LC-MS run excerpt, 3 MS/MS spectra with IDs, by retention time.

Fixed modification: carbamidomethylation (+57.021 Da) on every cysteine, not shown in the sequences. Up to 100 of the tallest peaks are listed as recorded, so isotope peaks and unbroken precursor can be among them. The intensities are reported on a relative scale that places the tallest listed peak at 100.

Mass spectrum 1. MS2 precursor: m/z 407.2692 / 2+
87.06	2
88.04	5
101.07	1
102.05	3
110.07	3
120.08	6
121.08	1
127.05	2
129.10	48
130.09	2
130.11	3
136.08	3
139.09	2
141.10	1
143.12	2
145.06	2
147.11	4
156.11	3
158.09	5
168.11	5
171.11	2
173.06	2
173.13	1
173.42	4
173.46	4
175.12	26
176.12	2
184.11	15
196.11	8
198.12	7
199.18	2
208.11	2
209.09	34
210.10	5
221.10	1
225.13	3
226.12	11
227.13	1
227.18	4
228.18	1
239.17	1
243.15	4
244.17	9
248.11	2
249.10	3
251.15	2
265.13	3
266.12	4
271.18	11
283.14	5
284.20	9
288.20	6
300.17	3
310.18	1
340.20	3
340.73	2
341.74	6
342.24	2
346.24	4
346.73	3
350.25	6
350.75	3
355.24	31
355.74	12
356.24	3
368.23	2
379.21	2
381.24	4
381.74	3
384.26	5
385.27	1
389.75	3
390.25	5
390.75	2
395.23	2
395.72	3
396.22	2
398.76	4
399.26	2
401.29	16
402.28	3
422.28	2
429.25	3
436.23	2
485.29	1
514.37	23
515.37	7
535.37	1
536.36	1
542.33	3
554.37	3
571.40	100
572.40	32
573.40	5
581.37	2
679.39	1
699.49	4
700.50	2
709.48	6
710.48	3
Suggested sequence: NKGIILR - confident, 99%
Formula: C36H68N12O9
Protein match: Cell shape-determining protein MreB (ppx, D5RDX3)
Protein's organism: Fusobacterium nucleatum
Precursor neutral mass: 812.524 Da
Peak annotations:
87.06 → a1
143.12 → int GI-CO
158.09 → y1-NH3
171.11 → int GI
175.12 → y1
176.12 → y1 isotope
198.12 → b4-H2O++
199.18 → int II-CO
225.13 → b2-H2O
226.12 → b2-NH3
227.13 → b2-NH3 isotope
227.18 → int II
243.15 → b2
271.18 → y2-NH3
283.14 → b3-NH3
284.20 → int GII
288.20 → y2
300.17 → b3
341.74 → y6-NH3++
342.24 → y6-NH3++ isotope
350.25 → y6++
350.75 → y6++ isotope
384.26 → y3-NH3
385.27 → y3-NH3 isotope
398.76 → precursor-NH3++
399.26 → precursor-NH3++ isotope
401.29 → y3
514.37 → y4
515.37 → y4 isotope
554.37 → y5-NH3
571.40 → y5
572.40 → y5 isotope
573.40 → y5 2nd isotope
699.49 → y6
700.50 → y6 isotope

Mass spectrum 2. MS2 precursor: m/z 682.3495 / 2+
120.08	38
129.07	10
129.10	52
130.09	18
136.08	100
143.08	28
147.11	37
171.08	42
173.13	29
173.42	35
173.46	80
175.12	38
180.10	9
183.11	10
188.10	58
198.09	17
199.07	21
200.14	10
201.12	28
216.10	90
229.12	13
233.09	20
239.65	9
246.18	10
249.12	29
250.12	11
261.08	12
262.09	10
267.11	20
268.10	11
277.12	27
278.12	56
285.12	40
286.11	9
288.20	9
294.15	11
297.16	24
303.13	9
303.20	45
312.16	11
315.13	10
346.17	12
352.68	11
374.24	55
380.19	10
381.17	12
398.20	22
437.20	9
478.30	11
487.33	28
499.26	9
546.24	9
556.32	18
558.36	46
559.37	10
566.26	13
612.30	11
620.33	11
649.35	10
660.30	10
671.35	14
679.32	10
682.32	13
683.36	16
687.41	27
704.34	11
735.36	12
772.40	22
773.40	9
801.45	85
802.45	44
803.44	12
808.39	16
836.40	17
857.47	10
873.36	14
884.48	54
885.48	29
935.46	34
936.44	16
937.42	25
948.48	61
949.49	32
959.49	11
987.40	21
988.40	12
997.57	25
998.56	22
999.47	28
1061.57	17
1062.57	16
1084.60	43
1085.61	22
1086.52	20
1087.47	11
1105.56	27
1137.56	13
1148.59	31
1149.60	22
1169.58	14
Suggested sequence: NTSLM[Oxidation]NEALAGVK - confident, 99%
Formula: C56H98N16O21S
Protein match: Lipoprotein (HMPREF0397_1166, D5RD81)
Protein's organism: Fusobacterium nucleatum
Precursor neutral mass: 1362.684 Da
Peak annotations:
129.10 → y1-H2O
130.09 → y1-NH3
147.11 → y1
188.10 → a2
198.09 → b2-H2O
199.07 → b2-NH3
216.10 → b2
246.18 → y2
285.12 → b3-H2O
303.13 → b3
303.20 → y3
315.13 → int NEA
374.24 → y4
398.20 → b4-H2O
487.33 → y5
558.36 → y6
559.37 → y6 isotope
687.41 → y7
801.45 → y8
802.45 → y8 isotope
884.48 → y9-CH4SO
885.48 → y9-CH4SO isotope
948.48 → y9
949.49 → y9 isotope
997.57 → y10-CH4SO
1061.57 → y10
1062.57 → y10 isotope
1084.60 → y11-CH4SO
1085.61 → y11-CH4SO isotope
1148.59 → y11
1149.60 → y11 isotope

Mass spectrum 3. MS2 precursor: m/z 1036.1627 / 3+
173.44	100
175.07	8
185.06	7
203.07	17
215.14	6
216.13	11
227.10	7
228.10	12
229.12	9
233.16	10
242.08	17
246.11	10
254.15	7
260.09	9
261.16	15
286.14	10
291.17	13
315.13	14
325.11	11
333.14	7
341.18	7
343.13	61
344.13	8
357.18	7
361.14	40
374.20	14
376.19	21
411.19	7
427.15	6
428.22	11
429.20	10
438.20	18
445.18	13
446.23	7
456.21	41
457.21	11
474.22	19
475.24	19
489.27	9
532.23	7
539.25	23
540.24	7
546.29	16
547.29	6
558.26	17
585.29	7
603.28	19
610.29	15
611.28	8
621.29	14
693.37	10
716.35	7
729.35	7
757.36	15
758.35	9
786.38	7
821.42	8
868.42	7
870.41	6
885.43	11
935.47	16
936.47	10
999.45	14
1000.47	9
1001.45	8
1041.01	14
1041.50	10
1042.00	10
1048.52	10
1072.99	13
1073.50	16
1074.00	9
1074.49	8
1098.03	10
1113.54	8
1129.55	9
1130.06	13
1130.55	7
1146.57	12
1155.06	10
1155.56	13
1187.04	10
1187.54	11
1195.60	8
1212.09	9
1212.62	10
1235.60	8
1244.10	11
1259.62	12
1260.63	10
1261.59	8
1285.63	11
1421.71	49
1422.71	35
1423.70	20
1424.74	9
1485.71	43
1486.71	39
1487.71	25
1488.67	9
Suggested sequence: DSGTLFLDLGANSDSKPEFLNQFATM[Oxidation]GSK - confident, 99%
Formula: C135H208N34O48S
Protein match: Phosphate acyltransferase (plsX, Q8RGX8)
Protein's organism: Fusobacterium nucleatum
Precursor neutral mass: 3105.466 Da
Peak annotations:
175.07 → a2
185.06 → b2-H2O
203.07 → b2
216.13 → y2-H2O
228.10 → int SGT-H2O
242.08 → b3-H2O
246.11 → int SGT
260.09 → b3
286.14 → int DLG
291.17 → y3
333.14 → a4
343.13 → b4-H2O
344.13 → b4-H2O isotope
361.14 → b4
376.19 → int FLD
428.22 → int DSKP
438.20 → y4
446.23 → a5
456.21 → b5-H2O
474.22 → b5
489.27 → int LFLD
539.25 → y5
546.29 → y6-CH4SO
603.28 → b6-H2O
610.29 → y6
621.29 → b6
716.35 → b7-H2O
757.36 → y7
821.42 → y8-CH4SO
885.43 → y8
935.47 → y9-CH4SO
936.47 → y9-CH4SO isotope
999.45 → y9
1000.47 → y18-NH3++
1041.01 → y20-CH4SO++
1041.50 → y20-CH4SO++ isotope
1042.00 → y20-CH4SO++ 2nd isotope
1072.99 → y20++
1073.50 → y20++ isotope
1074.00 → y20++ 2nd isotope
1074.49 → y20++ 3rd isotope
1129.55 → y21++
1155.06 → y22-CH4SO++
1155.56 → y22-CH4SO++ isotope
1187.04 → y22++
1187.54 → y22++ isotope
1259.62 → y11
1260.63 → y11 isotope
1421.71 → y13-CH4SO
1422.71 → y13-CH4SO isotope
1485.71 → y13
1486.71 → y13 isotope
1487.71 → y13 2nd isotope

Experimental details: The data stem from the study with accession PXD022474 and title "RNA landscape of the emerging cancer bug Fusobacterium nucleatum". Sample from Fusobacterium nucleatum subsp. nucleatum ATCC 23726. The sample: strain: ATCC 23726. Digestion: trypsin. The measurements used Orbitrap Fusion as the mass spectrometer and HCD for fragmentation.